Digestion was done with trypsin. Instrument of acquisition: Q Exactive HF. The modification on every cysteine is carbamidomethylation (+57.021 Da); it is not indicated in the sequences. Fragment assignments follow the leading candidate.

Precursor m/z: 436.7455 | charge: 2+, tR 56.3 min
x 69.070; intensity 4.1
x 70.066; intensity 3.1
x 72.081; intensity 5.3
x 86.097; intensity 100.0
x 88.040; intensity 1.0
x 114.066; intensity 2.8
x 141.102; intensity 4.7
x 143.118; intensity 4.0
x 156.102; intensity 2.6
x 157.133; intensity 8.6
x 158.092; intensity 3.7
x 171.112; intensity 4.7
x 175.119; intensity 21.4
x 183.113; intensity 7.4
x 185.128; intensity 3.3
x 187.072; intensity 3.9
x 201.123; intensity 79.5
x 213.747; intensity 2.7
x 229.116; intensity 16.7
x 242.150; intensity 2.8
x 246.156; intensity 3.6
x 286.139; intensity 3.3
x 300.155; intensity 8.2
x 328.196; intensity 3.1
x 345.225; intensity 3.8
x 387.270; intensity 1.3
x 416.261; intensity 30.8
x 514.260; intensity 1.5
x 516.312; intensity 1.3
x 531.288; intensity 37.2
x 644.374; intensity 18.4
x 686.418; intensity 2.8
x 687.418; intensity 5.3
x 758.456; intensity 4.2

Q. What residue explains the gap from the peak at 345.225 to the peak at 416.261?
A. Gap of 71.036 observed, consistent with residue mass 71.037 for alanine (A).

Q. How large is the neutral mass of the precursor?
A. Evaluating 2 × (m/z − 1.00728) gives 871.476 Da.

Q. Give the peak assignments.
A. y1 175.119 | y2 246.156 | y3 345.225 | y4 416.261 | y5 531.288 | y6 644.374 | b2 229.116 | y1-NH3 158.092 | y3-NH3 328.196 | y5-NH3 514.260 | a1 88.040 | a2 201.123 | int AV-CO 143.118 | int AV 171.112 | int DA 187.072 | int DAV 286.139 | int IDA 300.155 | imm. V 72.081 | imm. L/I 86.097

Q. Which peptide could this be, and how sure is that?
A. DLIDAVAR (confident)
Probable co-eluting peptide: IAGLEVLR, charge 2, m/z 435.77; its peaks: b2 185.128 | b3 242.150 | y3 387.270 | y4 516.312 | y6 686.418